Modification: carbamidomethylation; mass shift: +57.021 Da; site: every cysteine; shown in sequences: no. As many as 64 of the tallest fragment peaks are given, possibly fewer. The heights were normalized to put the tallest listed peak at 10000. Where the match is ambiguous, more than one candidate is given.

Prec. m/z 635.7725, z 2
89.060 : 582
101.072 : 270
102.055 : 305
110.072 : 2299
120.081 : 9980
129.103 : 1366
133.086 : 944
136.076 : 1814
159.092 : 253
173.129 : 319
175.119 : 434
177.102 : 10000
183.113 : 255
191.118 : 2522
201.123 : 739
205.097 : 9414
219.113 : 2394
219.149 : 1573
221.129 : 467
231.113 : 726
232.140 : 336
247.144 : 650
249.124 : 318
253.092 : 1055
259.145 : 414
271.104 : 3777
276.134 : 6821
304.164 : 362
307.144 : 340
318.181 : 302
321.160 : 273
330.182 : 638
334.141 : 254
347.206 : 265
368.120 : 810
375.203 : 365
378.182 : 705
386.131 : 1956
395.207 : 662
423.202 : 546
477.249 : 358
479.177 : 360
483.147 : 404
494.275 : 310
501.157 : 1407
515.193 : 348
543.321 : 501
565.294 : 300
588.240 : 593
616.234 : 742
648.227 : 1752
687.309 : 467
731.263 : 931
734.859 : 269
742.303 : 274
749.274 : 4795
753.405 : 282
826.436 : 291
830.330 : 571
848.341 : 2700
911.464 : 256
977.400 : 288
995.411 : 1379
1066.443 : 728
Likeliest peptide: GFAFVTFDDHD
Probability correct: 99%
Molecular formula: C59H75N13O19
Calculated monoisotopic mass: 1269.5302 Da
Error: +0.2 ppm
Explained intensity: 83%
Backbone bonds with an ion: 8 of 10
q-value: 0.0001
Cleavage: one end was not made by the enzyme
Order taken from the database: G1-F2, H10-D11
Assigned peaks: imm H 110.072, imm F 120.081, int. VT-28 173.129, a2 177.102, int. VT-18 183.113, int. FA-28 191.118, int. VT 201.123, b2 205.097, int. FA 219.113, int. FV-28 219.149, int. TF-28 221.129, int. TF-18 231.113, int. FV 247.144, int. TF 249.124, y2-18 253.092, y2 271.104, b3 276.134, int. AFV 318.181, y3-18 368.120, y3 386.131, a4 395.207, b4 423.202, int. TFDD 479.177, y4-18 483.147, y4 501.157, y5 648.227, y6-18 731.263, y6 749.274, y7-18 830.330, y7 848.341, y8-18 977.400, y8 995.411, y9 1066.443

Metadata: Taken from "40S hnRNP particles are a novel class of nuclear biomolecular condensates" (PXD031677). The sample is from Homo sapiens. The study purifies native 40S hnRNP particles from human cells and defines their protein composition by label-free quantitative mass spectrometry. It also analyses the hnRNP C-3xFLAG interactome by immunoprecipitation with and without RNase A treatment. The proteins were cleaved with trypsin.